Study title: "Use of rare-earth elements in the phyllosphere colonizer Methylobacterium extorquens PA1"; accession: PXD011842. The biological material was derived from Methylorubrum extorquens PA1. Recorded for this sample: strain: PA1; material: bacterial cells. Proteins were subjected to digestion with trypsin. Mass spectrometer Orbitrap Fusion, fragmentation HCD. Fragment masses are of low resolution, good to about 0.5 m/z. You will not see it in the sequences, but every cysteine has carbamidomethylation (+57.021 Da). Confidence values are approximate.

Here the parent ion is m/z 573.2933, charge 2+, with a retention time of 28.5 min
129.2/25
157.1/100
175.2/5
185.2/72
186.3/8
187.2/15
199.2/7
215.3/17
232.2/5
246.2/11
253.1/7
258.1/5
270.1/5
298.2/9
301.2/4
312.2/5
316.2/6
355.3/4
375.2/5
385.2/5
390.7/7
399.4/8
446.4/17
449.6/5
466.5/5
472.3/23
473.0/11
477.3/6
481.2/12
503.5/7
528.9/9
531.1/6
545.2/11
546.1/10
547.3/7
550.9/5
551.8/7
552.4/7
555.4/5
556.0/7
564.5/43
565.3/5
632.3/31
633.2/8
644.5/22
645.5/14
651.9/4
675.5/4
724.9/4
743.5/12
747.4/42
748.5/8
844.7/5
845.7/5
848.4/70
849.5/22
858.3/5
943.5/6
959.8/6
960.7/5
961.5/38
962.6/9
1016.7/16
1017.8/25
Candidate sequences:
1. AILTDEQEAR 99%
Mods: none
Elemental formula: C47H80N14O19
Theoretical neutral mass: 1144.5724 Da
Matched intensity: 58%
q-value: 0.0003
Neutral mass: 1144.572 Da
Assigned peaks:
ion	m/z
a2	157.1
y1	175.2
b2	185.2
y2	246.2
b3	298.2
y3	375.2
b4	399.4
y8-H2O^2	472.3
y8^2	481.2
y9-H2O^2	528.9
p-H2O^2	564.5
y5	632.3
y5 isotope	633.2
y6	747.4
y6 isotope	748.5
y7	848.4
y7 isotope	849.5
y8	961.5
y8 isotope	962.6